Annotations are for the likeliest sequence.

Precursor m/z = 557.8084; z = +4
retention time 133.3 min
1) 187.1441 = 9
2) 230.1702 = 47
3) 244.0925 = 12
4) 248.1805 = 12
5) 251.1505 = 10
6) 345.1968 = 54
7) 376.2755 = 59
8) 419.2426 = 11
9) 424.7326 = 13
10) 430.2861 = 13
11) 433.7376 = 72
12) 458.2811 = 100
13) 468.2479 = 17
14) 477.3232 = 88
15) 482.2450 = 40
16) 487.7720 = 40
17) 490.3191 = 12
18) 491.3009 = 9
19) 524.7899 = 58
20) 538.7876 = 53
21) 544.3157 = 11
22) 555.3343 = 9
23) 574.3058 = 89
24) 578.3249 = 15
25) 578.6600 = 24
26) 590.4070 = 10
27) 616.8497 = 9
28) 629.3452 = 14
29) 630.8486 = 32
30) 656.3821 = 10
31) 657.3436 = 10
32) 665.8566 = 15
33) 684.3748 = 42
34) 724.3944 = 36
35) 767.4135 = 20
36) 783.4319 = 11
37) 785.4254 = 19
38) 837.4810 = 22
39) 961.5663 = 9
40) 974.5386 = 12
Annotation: 376.2755 is y1 +K[TMT6plex]; 490.3191 is y2 +N; 724.3944 is y4 +D[Dehydrated]H; 837.4810 is y5 +L; 419.2426 is y5^2; 974.5386 is y6 +H; 487.7720 is y6^2; 544.3157 is y7^2 +L; 665.8566 is y9^2 +NE; 345.1968 is b1 +[TMT6plex]-D; 458.2811 is b2 +L; 555.3343 is b3 +P; 684.3748 is b4 +E; 785.4254 is b5 +T; 657.3436 is y9-NH3^2; 767.4135 is b5-H2O; 430.2861 is a2; 656.3821 is a4; 244.0925 is internal-NE; 251.1505 is internal-LH; 230.1702 is intact tag
Ranking:
1) [TMT6plex]-DLPETLNELHLD[Dehydrated]HNK[TMT6plex] (confidence 0.85)
2) none of these (confidence 0.15)
Mods: a TMT 6/10/11-plex tag on the N-terminus, dehydration on D12 and a TMT 6/10/11-plex tag on K15
Mass error: +1.9 ppm
Bonds covered: 12 of 14
Protein match: Biglycan (BGN, P21810)
Residues: 226-240
Protein's organism: Homo sapiens

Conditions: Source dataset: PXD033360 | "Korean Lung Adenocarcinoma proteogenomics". The sample was prepared from Homo sapiens. The sample: material: lung tissue; clinical group: never-smoker lung adenocarcinoma without EGFR or ALK alteration; extract: tryptic peptides, high-pH reversed-phase fraction, global proteome; fraction: 6. Digestion enzyme: trypsin. These are HCD spectra acquired on Q Exactive.